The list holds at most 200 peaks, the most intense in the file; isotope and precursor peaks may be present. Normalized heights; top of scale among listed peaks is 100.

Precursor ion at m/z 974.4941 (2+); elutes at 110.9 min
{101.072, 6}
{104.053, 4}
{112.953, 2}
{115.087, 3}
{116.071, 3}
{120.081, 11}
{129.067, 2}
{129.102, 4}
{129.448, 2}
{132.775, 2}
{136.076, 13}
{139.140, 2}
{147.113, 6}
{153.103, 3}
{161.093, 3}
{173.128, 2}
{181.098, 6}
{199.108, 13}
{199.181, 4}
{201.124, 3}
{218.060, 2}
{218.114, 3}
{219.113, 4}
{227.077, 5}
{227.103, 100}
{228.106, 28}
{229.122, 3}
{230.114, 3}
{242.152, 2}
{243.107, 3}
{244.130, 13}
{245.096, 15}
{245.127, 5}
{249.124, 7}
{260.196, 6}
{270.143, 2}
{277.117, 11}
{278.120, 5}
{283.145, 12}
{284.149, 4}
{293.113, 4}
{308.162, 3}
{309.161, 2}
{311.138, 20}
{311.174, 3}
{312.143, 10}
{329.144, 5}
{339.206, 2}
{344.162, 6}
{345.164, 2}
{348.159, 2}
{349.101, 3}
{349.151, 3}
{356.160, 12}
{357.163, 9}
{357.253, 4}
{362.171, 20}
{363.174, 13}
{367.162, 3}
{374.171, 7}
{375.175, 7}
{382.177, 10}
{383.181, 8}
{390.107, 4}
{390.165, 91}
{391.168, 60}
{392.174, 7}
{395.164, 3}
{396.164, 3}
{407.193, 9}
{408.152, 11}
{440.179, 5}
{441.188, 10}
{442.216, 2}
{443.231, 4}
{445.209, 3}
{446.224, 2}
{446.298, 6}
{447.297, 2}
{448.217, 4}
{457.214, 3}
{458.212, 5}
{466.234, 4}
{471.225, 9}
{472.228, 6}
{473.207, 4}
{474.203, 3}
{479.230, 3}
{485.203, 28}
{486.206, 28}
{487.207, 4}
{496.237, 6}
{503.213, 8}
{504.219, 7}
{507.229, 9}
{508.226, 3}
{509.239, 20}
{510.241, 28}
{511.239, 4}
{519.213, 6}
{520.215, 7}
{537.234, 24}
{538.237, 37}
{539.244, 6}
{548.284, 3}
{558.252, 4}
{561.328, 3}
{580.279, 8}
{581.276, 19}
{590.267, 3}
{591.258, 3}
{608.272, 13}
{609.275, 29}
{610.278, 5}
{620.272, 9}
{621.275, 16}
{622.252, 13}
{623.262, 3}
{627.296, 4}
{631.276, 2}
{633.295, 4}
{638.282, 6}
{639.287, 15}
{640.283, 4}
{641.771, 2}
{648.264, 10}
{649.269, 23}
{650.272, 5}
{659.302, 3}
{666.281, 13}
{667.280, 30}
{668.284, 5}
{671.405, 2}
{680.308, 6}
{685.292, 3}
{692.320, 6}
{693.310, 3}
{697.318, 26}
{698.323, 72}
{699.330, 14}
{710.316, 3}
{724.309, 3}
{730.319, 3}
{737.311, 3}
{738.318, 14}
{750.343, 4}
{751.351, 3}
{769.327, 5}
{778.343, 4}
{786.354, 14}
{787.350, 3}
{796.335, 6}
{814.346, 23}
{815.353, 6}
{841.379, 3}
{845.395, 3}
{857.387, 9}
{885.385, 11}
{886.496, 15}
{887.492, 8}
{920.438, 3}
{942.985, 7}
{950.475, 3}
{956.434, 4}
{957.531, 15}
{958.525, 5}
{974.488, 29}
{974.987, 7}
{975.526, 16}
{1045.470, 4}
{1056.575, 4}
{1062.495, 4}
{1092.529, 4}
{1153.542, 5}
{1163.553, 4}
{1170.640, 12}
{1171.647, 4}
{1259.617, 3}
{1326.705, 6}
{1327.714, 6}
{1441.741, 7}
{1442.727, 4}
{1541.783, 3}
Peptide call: PM(ox)YVDGVNVAPEVDSVLK 90%
Modifications: oxidation on M2 | Calculated mass: 1946.9659 Da | Error: +4.0 ppm | Intensity explained: 14% | Bonds covered: 12 of 17 | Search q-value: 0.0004 | Measured neutral mass: 1946.974 Da
Explained peaks:
104.05	immonium M
129.10	y1-H2O
136.08	immonium Y
147.11	y1
181.10	b2-CH4SO
245.10	b2
260.20	y2
344.16	b3-CH4SO
345.16	b3-CH4SO iso1
408.15	b3
443.23	b4-CH4SO
446.30	y4
447.30	y4 iso1
479.23	a4
507.23	b4
558.25	b5-CH4SO
561.33	y5
622.25	b5
778.34	b7
886.50	y8
887.49	y8 iso1
957.53	y9
974.49	precursor++
974.99	precursor++ iso1
1045.47	b10-NH3
1056.58	y10
1062.50	b10
1170.64	y11
1171.65	y11 iso1
1326.71	y13
1327.71	y13 iso1
1441.74	y14

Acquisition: Protease for the digest: trypsin. The experiment used HCD for fragmentation.